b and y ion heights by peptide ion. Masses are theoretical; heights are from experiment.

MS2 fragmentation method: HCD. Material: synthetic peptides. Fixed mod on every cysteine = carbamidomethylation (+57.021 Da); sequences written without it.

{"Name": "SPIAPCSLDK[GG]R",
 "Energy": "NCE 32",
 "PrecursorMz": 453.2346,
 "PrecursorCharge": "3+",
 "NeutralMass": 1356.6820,
 "peak_list": {"175.1190": [160, "y1"], "185.0921": [270, "b2"], "209.1321": [30, "y2²⁺"], "266.6455": [10, "y3²⁺"], "298.1761": [230, "b3"], "323.1876": [50, "y4²⁺"], "366.7036": [10, "y5²⁺"], "369.2133": [600, "b4"], "417.2568": [900, "y2"], "446.7189": [60, "y6²⁺"], "466.2660": [90, "b5"], "495.2453": [810, "y7²⁺"], "530.7639": [150, "y8²⁺"], "532.2838": [1000, "y3"], "626.2966": [130, "b6"], "645.3679": [390, "y4"], "713.3287": [70, "b7"], "732.3999": [740, "y5"], "892.4305": [340, "y6"], "989.4833": [170, "y7"], "1060.5204": [30, "y8"]}}

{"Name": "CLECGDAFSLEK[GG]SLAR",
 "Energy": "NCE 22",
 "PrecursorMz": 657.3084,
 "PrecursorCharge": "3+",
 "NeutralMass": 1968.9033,
 "peak_list": {"175.1190": [110, "y1"], "246.1561": [130, "y2"], "274.1220": [350, "b2"], "344.7086": [30, "y5²⁺"], "359.2401": [60, "y3"], "403.1646": [200, "b3"], "409.2299": [40, "y6²⁺"], "446.2722": [200, "y4"], "465.7720": [140, "y7²⁺"], "509.2880": [130, "y8²⁺"], "563.1953": [50, "b4"], "582.8222": [80, "y9²⁺"], "618.3408": [150, "y10²⁺"], "688.4100": [210, "y5"], "704.3650": [210, "y12²⁺"], "735.2437": [70, "b6"], "784.3803": [490, "y13²⁺"], "806.2808": [190, "b7"], "817.4526": [240, "y6"], "848.9016": [1000, "y14²⁺"], "905.4436": [80, "y15²⁺"], "930.5367": [110, "y7"], "953.3492": [90, "b8"], "1017.5687": [190, "y8"], "1040.3812": [50, "b9"], "1164.6372": [40, "y9"]}}

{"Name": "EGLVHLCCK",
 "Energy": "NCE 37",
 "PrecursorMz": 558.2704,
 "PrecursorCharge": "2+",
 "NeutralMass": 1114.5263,
 "peak_list": {"147.1128": [220, "y1"], "187.0713": [630, "b2"], "300.1554": [310, "b3"], "307.1435": [590, "y2"], "359.1622": [670, "y5²⁺"], "399.2238": [20, "b4"], "408.6964": [140, "y6²⁺"], "465.2384": [10, "y7²⁺"], "467.1741": [1000, "y3"], "493.7491": [90, "y8²⁺"], "536.2827": [130, "b5"], "580.2582": [740, "y4"], "649.3668": [60, "b6"], "717.3171": [850, "y5"], "809.3975": [40, "b7"], "816.3855": [260, "y6"], "929.4695": [20, "y7"], "969.4281": [30, "b8"], "986.4910": [40, "y8"]}}

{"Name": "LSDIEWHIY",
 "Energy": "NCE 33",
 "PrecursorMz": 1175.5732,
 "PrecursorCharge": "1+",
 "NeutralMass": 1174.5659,
 "peak_list": {"201.1234": [40, "b2"], "295.1652": [50, "y2"], "316.1503": [170, "b3"], "429.2344": [90, "b4"], "432.2242": [630, "y3"], "558.2770": [290, "b5"], "618.3035": [190, "y4"], "744.3563": [290, "b6"], "747.3461": [70, "y5"], "860.4301": [40, "y6"], "881.4152": [1000, "b7"], "975.4570": [20, "y7"], "994.4993": [340, "b8"]}}

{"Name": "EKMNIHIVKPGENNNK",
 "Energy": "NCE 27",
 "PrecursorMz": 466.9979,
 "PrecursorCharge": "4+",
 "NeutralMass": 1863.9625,
 "peak_list": {"147.1128": [192, "y1"], "258.1448": [41, "b2"], "261.1557": [41, "y2"], "377.1892": [41, "b6²⁺"], "386.6828": [178, "y7²⁺"], "417.2264": [301, "y11³⁺"], "450.7303": [137, "y8²⁺"], "454.9211": [68, "y12³⁺"], "489.2416": [55, "y4"], "492.9354": [219, "y13³⁺"], "500.2645": [137, "y9²⁺"], "535.6119": [27, "b14³⁺"], "536.6156": [1000, "y14³⁺"], "547.3130": [14, "b9²⁺"], "556.8066": [370, "y10²⁺"], "573.6263": [123, "b15³⁺"], "579.3139": [123, "y15³⁺"], "616.3123": [27, "b5"], "618.2842": [41, "y5"], "625.3360": [274, "y11²⁺"], "675.3057": [41, "y6"], "681.8781": [27, "y12²⁺"], "738.8995": [41, "y13²⁺"], "753.3712": [27, "b6"], "772.3584": [315, "y7"], "900.4534": [27, "y8"], "999.5218": [27, "y9"]}}

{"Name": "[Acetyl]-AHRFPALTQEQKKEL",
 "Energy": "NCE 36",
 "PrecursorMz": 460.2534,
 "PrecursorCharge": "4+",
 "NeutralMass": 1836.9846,
 "peak_list": {"132.1019": [260, "y1"], "204.1111": [460, "b3²⁺"], "251.1139": [180, "b2"], "277.6453": [480, "b4²⁺"], "323.2001": [30, "y5²⁺"], "326.1717": [270, "b5²⁺"], "361.6903": [1000, "b6²⁺"], "389.2395": [270, "y3"], "407.2150": [710, "b3"], "418.2323": [360, "b7²⁺"], "451.7507": [60, "y7²⁺"], "468.7561": [170, "b8²⁺"], "502.2746": [160, "y8²⁺"], "517.3344": [200, "y4"], "526.6231": [30, "b13³⁺"], "532.7855": [50, "b9²⁺"], "554.2834": [670, "b4"], "558.8166": [50, "y9²⁺"], "569.6373": [40, "b14³⁺"], "575.6530": [100, "y14³⁺"], "594.3351": [70, "y10²⁺"], "597.3067": [40, "b10²⁺"], "642.8615": [50, "y11²⁺"], "645.3930": [50, "y5"], "651.3362": [30, "b5"], "661.3360": [50, "b11²⁺"], "722.3733": [690, "b6"], "725.3835": [50, "b12²⁺"], "774.4356": [70, "y6"], "835.4573": [310, "b7"], "902.4942": [40, "y7"], "936.5050": [60, "b8"], "1003.5419": [80, "y8"]}}

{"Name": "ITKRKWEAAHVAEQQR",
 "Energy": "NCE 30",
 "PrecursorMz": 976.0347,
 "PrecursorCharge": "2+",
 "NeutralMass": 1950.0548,
 "peak_list": {"175.1190": [500, "y1"], "303.1775": [83, "y2"], "431.2361": [750, "y3"], "499.3351": [500, "b4"], "627.4301": [167, "b5"], "631.3158": [167, "y5"], "660.8804": [167, "b11²⁺"], "730.3842": [167, "y6"], "760.9202": [167, "b13²⁺"], "804.9213": [167, "y13²⁺"], "824.9495": [167, "b14²⁺"], "867.4431": [250, "y7"], "868.9688": [167, "y14²⁺"], "888.9788": [250, "b15²⁺"], "938.4802": [167, "y8"], "942.5519": [833, "b7"], "1009.5174": [1000, "y9"], "1013.5891": [83, "b8"], "1084.6262": [167, "b9"], "1138.5599": [167, "y10"], "1221.6851": [83, "b10"], "1324.6393": [250, "y11"], "1452.7343": [417, "y12"], "1520.8333": [333, "b13"], "1776.9503": [250, "b15"]}}

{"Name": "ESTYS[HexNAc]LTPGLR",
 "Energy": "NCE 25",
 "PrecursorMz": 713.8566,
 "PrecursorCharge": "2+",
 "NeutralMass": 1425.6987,
 "peak_list": {"175.1190": [70, "y1"], "217.0819": [70, "b2"], "318.1296": [100, "b3"], "345.2245": [10, "y3"], "442.2773": [1000, "y4"], "481.1929": [40, "b4"], "543.3250": [730, "y5"], "656.4090": [450, "y6"], "946.5204": [110, "y7"], "1109.5837": [60, "y8"], "1210.6313": [20, "y9"]}}

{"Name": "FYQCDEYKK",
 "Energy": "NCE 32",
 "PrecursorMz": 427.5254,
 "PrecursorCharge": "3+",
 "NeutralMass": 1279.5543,
 "peak_list": {"147.1128": [632, "y1"], "219.6392": [44, "y3²⁺"], "275.2078": [412, "y2"], "311.1390": [118, "b2"], "341.6740": [29, "y5²⁺"], "421.6893": [191, "y6²⁺"], "438.2711": [441, "y3"], "439.1976": [88, "b3"], "485.7186": [162, "y7²⁺"], "567.3137": [221, "y4"], "682.3406": [441, "y5"], "842.3713": [1000, "y6"], "970.4299": [162, "y7"]}}

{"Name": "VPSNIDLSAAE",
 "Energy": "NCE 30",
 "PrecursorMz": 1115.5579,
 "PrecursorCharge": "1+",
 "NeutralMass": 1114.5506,
 "peak_list": {"197.1284": [205, "b2"], "398.2034": [523, "b4"], "511.2875": [648, "b5"], "626.3144": [1000, "b6"], "739.3985": [386, "b7"], "826.4305": [182, "b8"], "897.4677": [341, "b9"]}}